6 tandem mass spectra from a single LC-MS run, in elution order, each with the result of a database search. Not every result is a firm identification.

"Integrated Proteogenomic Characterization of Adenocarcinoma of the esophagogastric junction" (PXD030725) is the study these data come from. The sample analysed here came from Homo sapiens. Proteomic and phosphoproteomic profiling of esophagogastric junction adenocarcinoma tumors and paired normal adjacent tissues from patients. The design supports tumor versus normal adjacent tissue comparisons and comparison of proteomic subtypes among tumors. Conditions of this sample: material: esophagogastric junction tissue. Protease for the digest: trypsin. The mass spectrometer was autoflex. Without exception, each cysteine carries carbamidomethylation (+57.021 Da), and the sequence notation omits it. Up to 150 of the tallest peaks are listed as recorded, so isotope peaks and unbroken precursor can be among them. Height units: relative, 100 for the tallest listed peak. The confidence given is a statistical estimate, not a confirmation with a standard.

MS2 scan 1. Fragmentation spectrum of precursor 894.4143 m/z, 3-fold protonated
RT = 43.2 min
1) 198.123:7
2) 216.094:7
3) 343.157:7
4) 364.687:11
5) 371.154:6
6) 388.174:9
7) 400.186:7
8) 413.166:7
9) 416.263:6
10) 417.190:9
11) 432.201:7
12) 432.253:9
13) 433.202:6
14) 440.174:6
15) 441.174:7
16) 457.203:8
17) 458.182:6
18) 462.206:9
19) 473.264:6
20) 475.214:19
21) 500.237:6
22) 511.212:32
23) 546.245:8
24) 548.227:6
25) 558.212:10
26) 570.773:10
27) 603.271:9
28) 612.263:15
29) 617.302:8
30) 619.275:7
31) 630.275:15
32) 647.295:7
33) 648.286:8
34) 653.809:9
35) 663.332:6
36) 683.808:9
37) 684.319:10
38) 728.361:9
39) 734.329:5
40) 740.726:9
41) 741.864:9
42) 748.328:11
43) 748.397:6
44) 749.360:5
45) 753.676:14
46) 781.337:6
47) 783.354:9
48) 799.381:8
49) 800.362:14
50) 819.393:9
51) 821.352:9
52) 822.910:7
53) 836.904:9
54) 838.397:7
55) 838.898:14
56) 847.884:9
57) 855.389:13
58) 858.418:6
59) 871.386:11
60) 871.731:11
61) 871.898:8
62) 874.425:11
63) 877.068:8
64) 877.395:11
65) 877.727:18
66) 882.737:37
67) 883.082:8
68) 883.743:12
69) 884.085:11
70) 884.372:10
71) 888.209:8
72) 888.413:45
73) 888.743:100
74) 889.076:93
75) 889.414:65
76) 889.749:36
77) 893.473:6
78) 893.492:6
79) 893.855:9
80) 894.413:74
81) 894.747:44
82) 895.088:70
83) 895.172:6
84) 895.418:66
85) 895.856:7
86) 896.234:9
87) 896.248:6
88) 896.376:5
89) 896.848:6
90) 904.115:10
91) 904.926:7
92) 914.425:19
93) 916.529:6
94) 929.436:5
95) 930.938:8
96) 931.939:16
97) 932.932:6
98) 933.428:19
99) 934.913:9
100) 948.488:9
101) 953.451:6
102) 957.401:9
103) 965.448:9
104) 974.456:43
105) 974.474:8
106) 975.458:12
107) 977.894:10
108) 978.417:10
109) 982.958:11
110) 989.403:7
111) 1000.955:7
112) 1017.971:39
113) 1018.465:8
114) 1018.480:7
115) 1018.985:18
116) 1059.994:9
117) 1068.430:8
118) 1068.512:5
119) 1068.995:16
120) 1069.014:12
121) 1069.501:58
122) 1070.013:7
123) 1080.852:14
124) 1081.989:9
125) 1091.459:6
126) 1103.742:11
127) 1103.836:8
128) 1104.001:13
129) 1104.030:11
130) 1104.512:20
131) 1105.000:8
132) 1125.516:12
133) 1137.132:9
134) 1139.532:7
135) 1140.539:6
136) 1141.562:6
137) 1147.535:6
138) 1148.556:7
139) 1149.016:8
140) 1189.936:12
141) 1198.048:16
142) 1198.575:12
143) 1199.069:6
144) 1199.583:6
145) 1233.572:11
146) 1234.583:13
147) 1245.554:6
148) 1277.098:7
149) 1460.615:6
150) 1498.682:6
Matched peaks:
432.201 y3
838.397 y13++
930.938 y15++
974.456 y16++
1017.971 y17++
1104.030 y19++
1147.535 y20++
1198.048 y21++
1233.572 y22++
1277.098 y23++
216.094 b2
388.174 b4
475.214 b5
546.245 b6
647.295 b7
734.329 b8
821.352 b9
1125.516 b21++
965.448 y16-H2O++
1059.994 y18-NH3++
371.154 b4-NH3
457.203 b5-H2O
458.182 b5-NH3
630.275 b7-NH3
989.403 b11-NH3
1245.554 b23-NH3++
888.413 precursor-H2O+++
888.743 precursor-NH3+++
894.413 precursor+++
838.898 y13++ isotope
889.076 precursor-NH3+++ isotope
889.414 precursor-NH3+++ 2nd isotope
889.749 precursor-NH3+++ 3rd isotope
894.747 precursor+++ isotope
895.088 precursor+++ 2nd isotope
895.418 precursor+++ 3rd isotope
1018.465 y17++ isotope
1018.480 y17++ isotope
1018.985 y17++ 2nd isotope
Candidate sequences:
- QSATSATSSNALWEVEVVHHDPCR, 90%
Mods: only the fixed ones | Formula: C112H173N35O40S | Matched intensity: 46% | Cleavages seen: 11 of 23 | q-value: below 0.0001 | Precursor neutral mass: 2680.221 Da

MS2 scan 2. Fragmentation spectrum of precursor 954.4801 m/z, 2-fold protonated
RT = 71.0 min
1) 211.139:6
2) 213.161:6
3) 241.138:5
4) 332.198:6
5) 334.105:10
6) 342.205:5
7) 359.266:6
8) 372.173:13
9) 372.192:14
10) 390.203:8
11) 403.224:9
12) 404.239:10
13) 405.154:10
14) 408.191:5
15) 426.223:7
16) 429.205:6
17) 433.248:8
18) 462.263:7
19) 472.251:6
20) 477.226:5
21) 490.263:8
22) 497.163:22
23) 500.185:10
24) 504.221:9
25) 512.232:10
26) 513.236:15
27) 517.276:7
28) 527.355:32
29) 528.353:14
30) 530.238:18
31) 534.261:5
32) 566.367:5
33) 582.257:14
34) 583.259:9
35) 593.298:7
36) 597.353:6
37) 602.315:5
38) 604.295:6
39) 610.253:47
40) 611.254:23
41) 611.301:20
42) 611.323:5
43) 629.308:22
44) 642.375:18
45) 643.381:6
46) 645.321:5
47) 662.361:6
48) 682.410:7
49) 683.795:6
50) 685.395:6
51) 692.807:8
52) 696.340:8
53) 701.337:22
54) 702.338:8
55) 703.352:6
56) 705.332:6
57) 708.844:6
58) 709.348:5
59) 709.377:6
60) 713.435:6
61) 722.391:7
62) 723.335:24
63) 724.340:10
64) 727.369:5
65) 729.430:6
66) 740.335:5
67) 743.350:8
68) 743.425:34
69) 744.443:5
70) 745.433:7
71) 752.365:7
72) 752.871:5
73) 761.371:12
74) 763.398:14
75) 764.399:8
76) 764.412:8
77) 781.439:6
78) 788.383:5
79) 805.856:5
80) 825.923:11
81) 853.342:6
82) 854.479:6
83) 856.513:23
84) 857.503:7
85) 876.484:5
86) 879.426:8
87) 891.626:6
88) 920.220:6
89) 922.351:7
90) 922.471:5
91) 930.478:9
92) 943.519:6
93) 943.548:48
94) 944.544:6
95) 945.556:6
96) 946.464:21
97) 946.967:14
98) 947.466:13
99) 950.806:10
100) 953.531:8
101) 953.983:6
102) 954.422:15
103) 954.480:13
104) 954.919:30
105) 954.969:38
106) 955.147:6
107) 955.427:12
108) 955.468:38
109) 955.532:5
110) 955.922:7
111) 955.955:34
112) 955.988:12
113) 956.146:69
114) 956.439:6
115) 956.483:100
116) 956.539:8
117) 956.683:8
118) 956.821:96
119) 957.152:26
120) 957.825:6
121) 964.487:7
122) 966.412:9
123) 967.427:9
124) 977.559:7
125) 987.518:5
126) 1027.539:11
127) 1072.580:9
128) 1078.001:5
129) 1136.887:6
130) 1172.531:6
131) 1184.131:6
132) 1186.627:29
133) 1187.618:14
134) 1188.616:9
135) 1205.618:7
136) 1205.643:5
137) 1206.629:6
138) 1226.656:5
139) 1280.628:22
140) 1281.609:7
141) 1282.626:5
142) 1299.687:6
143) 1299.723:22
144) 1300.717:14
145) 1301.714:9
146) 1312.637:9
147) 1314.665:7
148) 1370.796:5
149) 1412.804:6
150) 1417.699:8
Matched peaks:
662.361 y6
763.398 y7
876.484 y8
372.173 b3
429.205 b4
530.238 b5
629.308 b6
743.350 b7
645.321 y6-NH3
512.232 b5-H2O
611.301 b6-H2O
764.399 y7 isotope
Candidate sequences:
- EELGTVNGMTITMVGDLK, 90%
Mods: none | Formula: C80H138N20O29S2 | Matched intensity: 7% | Cleavages seen: 8 of 17 | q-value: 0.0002 | Precursor neutral mass: 1906.946 Da

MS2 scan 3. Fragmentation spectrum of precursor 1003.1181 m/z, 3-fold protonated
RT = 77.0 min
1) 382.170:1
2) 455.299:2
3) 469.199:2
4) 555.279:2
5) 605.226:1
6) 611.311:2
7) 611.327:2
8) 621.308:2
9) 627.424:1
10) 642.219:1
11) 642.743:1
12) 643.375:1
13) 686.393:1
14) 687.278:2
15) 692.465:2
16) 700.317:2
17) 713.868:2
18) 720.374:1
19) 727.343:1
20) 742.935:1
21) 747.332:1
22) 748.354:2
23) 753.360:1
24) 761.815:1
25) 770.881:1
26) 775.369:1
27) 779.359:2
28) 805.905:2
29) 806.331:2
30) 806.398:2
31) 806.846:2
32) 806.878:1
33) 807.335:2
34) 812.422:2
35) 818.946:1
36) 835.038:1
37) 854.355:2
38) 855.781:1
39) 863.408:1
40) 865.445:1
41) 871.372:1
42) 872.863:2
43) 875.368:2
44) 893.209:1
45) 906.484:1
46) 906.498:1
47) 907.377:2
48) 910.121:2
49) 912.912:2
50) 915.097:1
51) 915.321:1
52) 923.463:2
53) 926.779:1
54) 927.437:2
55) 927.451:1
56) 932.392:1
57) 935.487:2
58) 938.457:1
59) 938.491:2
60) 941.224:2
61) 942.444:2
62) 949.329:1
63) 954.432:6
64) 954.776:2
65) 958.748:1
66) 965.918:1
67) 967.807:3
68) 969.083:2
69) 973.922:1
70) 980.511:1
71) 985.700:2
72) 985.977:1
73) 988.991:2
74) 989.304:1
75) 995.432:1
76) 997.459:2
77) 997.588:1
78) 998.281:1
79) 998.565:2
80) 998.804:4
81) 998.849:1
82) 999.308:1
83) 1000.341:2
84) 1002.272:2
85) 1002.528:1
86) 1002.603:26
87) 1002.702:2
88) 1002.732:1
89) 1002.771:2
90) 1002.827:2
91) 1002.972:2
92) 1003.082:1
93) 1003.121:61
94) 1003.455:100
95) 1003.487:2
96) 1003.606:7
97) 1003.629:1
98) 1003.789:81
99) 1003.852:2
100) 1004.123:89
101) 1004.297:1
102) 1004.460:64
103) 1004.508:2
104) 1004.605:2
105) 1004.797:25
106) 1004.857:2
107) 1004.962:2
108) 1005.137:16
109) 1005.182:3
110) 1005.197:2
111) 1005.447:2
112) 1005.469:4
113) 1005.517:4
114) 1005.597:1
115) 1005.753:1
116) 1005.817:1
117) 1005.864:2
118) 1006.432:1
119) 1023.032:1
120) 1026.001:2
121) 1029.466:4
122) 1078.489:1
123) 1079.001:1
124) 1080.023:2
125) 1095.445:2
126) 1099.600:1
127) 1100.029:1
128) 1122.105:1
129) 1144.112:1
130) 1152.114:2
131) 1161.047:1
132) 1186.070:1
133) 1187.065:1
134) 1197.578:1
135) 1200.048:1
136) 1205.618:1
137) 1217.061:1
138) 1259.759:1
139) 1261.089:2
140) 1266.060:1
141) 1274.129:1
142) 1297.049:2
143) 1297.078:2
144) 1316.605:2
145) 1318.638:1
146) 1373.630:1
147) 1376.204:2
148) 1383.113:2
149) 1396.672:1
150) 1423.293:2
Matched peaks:
643.375 y5
1197.578 y9
1396.672 y12
1078.489 y18++
1297.049 y21++
806.331 b13++
Candidate sequences:
- FPGLCNYVFSEHCGAAYEDFNIQLR, 60%
Precursor neutral mass: 3006.332 Da

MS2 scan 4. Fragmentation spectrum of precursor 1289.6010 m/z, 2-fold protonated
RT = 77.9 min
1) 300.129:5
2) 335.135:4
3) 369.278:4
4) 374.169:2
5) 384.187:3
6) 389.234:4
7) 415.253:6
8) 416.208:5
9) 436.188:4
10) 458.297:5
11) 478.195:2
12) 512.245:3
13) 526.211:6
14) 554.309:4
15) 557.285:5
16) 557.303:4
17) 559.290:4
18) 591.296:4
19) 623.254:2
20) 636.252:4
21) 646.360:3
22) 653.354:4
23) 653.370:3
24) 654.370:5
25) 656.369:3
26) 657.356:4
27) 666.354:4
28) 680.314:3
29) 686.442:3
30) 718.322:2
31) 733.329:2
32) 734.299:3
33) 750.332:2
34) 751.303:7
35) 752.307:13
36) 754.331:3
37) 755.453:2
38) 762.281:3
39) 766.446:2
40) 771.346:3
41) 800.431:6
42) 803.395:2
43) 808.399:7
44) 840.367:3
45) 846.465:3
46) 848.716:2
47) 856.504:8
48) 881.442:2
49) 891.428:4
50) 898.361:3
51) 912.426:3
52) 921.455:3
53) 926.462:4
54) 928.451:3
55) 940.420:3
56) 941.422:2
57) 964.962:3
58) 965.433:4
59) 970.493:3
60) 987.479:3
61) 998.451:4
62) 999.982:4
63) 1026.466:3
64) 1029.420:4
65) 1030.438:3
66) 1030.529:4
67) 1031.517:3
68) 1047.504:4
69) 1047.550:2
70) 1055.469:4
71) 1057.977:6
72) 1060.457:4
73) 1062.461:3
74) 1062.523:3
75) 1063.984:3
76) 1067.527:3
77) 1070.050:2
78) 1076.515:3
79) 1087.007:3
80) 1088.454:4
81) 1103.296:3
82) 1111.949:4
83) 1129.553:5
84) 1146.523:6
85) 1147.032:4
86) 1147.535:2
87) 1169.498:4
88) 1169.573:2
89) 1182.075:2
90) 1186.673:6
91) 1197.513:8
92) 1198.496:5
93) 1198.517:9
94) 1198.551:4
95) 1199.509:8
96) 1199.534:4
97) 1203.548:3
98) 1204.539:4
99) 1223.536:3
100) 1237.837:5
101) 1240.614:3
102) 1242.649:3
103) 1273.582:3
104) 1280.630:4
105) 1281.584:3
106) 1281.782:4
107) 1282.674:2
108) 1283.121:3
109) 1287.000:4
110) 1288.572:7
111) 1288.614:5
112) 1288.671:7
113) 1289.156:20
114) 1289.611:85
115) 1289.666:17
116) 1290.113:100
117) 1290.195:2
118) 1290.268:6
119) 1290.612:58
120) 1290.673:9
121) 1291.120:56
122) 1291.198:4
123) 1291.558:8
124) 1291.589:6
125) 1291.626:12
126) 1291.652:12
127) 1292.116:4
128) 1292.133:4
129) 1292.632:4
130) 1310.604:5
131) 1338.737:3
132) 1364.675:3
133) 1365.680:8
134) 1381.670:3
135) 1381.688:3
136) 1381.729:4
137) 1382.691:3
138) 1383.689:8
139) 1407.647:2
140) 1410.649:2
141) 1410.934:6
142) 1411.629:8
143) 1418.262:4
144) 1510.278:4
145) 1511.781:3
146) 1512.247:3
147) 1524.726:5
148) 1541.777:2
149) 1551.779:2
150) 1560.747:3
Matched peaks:
436.188 y3
751.303 y6
1029.420 y8
1197.513 y10
1310.604 y11
1411.629 y12
1524.726 y13
1146.523 y19++
1203.548 y20++
384.187 b4
512.245 b5
940.420 b8
1381.688 b12
636.252 y5-H2O
734.299 y6-NH3
680.314 b6-H2O
1364.675 b12-NH3
912.426 a8
941.422 b8 isotope
1147.032 y19++ isotope
1147.535 y19++ 2nd isotope
1198.517 y10 isotope
1382.691 b12 isotope
Candidate sequences:
- TANPQWNQNITLPAMFPSMCEK, 99%
Mods: only the fixed ones | Formula: C112H172N30O34S3 | Matched intensity: 11% | Cleavages seen: 12 of 21 | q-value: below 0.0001 | Precursor neutral mass: 2577.187 Da

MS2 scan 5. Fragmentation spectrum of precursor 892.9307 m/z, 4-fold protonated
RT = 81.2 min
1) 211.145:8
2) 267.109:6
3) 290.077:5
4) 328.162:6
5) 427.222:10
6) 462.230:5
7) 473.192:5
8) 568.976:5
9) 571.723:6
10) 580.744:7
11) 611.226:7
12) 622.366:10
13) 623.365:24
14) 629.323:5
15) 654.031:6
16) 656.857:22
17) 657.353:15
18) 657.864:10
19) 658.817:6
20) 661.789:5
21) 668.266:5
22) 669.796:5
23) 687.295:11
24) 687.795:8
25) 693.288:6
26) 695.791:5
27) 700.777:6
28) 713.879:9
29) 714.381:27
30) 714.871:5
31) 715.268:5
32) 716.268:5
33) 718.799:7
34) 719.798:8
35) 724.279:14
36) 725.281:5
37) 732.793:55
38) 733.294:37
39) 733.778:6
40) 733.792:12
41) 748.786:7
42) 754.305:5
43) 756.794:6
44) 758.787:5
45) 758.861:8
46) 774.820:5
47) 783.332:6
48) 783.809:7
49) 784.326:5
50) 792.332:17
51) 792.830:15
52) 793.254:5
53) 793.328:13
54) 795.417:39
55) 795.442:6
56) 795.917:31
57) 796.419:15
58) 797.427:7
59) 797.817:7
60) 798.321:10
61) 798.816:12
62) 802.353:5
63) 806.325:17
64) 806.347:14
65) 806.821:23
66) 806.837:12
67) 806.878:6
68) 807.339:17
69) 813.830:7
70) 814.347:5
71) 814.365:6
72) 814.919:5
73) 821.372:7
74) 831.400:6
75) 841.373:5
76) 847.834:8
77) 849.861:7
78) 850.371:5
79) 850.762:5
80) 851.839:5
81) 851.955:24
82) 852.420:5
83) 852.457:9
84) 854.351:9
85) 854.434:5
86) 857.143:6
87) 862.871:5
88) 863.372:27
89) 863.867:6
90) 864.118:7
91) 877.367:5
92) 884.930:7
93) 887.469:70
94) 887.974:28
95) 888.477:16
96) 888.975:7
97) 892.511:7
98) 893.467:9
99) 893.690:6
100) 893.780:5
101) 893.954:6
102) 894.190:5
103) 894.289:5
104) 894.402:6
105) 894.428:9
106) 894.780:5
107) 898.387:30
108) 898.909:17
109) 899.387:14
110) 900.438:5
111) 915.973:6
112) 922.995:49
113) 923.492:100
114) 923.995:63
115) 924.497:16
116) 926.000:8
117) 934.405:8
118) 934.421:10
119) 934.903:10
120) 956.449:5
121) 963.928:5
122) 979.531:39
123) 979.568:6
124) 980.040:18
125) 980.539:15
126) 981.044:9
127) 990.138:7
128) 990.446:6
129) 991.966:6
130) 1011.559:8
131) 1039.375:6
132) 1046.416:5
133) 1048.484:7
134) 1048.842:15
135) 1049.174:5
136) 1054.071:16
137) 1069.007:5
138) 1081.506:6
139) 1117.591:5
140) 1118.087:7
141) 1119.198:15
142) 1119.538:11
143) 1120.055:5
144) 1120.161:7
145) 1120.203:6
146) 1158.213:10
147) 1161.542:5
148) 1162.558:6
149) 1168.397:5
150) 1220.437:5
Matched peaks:
622.366 y5
1011.559 y8
656.857 y11++
713.879 y12++
795.417 y13++
851.955 y14++
887.469 y15++
922.995 y16++
979.531 y17++
1117.591 y19++
1119.198 y28+++
328.162 b3
427.222 b4
668.266 b11++
732.793 b12++
806.325 b13++
862.871 b14++
898.387 b15++
990.446 b17++
724.279 b12-NH3++
797.817 b13-NH3++
854.351 b14-NH3++
462.230 internal ALYN
657.353 y11++ isotope
733.294 b12++ isotope
733.792 b12++ 2nd isotope
795.917 y13++ isotope
796.419 y13++ 2nd isotope
798.321 b13-NH3++ isotope
798.816 b13-NH3++ 2nd isotope
806.821 b13++ isotope
852.457 y14++ isotope
887.974 y15++ isotope
888.477 y15++ 2nd isotope
888.975 y15++ 3rd isotope
923.492 y16++ isotope
923.995 y16++ 2nd isotope
924.497 y16++ 3rd isotope
980.040 y17++ isotope
980.539 y17++ 2nd isotope
981.044 y17++ 3rd isotope
1118.087 y19++ isotope
1119.538 y28+++ isotope
Candidate sequences:
- VNNVFDHFSDCEFLAALYNPFGNFKPHLQK, 90%
Mods: only the fixed ones | Formula: C166H234N42O45S | Matched intensity: 53% | Cleavages seen: 14 of 29 | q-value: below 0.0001 | Precursor neutral mass: 3567.694 Da

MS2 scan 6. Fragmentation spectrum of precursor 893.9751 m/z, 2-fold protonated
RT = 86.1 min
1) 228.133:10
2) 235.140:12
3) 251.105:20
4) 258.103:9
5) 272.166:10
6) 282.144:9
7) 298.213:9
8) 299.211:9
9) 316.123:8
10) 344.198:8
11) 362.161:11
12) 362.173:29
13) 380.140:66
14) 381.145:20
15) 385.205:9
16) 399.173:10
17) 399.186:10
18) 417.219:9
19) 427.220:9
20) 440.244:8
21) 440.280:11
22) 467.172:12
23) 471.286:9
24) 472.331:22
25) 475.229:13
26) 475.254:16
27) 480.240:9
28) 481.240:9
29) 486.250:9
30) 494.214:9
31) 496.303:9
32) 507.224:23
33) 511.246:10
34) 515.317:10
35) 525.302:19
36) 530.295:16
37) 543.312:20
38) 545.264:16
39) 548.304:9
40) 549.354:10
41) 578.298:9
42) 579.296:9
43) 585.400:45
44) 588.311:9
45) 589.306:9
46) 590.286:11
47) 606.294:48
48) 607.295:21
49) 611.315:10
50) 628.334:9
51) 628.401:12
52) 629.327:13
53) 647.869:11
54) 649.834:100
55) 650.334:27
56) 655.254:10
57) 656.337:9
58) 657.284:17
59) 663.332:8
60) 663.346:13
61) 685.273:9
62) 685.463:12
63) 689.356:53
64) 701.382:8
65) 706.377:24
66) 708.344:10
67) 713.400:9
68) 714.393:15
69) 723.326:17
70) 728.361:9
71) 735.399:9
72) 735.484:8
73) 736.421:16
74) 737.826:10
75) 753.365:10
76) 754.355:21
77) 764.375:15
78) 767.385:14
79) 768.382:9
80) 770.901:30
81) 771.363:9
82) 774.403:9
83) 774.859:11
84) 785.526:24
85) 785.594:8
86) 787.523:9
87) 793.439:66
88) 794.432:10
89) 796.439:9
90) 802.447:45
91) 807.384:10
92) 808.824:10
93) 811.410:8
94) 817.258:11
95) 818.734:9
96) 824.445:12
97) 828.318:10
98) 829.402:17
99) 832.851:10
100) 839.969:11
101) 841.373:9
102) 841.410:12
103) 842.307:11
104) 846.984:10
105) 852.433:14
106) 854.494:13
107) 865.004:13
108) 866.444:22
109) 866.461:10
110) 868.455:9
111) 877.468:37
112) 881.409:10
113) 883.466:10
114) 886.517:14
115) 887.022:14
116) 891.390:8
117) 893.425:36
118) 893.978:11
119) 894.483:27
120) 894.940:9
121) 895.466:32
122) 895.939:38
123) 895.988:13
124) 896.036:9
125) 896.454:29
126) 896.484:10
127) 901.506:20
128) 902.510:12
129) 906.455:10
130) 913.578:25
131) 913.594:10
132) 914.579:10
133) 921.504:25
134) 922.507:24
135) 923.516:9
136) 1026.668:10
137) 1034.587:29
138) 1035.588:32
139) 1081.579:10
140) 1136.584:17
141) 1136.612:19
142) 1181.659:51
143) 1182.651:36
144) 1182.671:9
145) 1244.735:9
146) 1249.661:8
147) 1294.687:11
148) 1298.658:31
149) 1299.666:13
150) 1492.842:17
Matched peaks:
736.421 y6
793.439 y7
921.504 y8
1034.587 y9
1181.659 y10
647.869 y11++
713.400 y12++
770.901 y13++
362.173 b3
606.294 b5
753.365 b6
866.444 b7
578.298 a5
893.978 precursor++
607.295 b5 isotope
922.507 y8 isotope
923.516 y8 2nd isotope
1035.588 y9 isotope
1182.671 y10 isotope
Candidate sequences:
- VFDMIFLQGTEVIFK, 99%
Mods: none | Formula: C86H131N17O22S | Matched intensity: 19% | Cleavages seen: 8 of 14 | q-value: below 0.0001 | Precursor neutral mass: 1785.936 Da